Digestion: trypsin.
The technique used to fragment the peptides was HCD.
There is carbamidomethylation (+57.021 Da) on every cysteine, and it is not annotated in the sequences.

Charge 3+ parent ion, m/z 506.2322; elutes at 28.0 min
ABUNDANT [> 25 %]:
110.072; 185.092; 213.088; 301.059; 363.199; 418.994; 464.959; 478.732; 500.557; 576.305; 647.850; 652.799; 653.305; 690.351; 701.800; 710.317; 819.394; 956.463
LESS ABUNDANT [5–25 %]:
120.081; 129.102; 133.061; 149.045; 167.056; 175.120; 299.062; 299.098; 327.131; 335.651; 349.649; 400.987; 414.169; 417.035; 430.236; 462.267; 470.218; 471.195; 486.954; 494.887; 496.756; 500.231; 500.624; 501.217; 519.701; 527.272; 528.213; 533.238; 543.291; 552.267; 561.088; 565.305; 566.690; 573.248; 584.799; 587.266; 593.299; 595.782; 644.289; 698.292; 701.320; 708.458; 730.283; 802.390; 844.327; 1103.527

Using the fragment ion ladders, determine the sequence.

The precursor ion (m/z 506.2322, charge 3+) has a neutral mass of 1515.675 Da.

With water plus a proton (19.018) as the starting point, the y ladder from the C-terminus reads:
y1 175.120: +156.102 = R
y3 363.199: +188.079 = a mass that would fit G + M, or S + T
y4 462.267: +99.068 = V
y5 576.305: +114.038 = N
y6 690.351: +114.046 = N
y7 819.394: +129.043 = E
y8 956.463: +137.069 = H
y9 1103.527: +147.064 = F
Step from the final y ion to the whole peptide (MH+): 413.16 = a gap, left open

The b series is read from the N-terminus and starts from a proton (1.007):
b2 213.088: +212.081 = a mass that would fit D + P
b3 327.131: +114.043 = N
b? 698.292: +371.161 = a gap, left open

Across the two ladders, b 327.131 to the complement of y 1103.527: 87.03 = S

That gives (212.081 Da)NSFHENNV(188.079 Da)R; these steps do not settle the rest.

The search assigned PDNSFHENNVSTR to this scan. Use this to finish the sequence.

- PD: calculated 212.080, observed 212.081
- ST: calculated 188.080, observed 188.079
The peptide's calculated mass is 1515.670 Da.

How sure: high
Ion assignments: imm H = 110.072, imm F = 120.081, y1 = 175.120, a2 = 185.092, b2 = 213.088, b3 = 327.131, b6 2+ = 349.649, y3 = 363.199, y4 = 462.267, y8-NH3 2+ = 470.218, b8 2+ = 471.195, y8 2+ = 478.732, precursor-H2O 3+ = 500.231, precursor-NH3 3+ = 500.557, b9-NH3 2+ = 519.701, b9 2+ = 528.213, y9 2+ = 552.267, y5 = 576.305, y10-NH3 2+ = 587.266, y10 2+ = 595.782, y11-NH3 2+ = 644.289, y11 2+ = 652.799, y11 2+ isotope = 653.305, y6 = 690.351, b6 = 698.292, y12-H2O 2+ = 701.320, y12-NH3 2+ = 701.800, y12 2+ = 710.317, y7 = 819.394, y8 = 956.463, y9 = 1103.527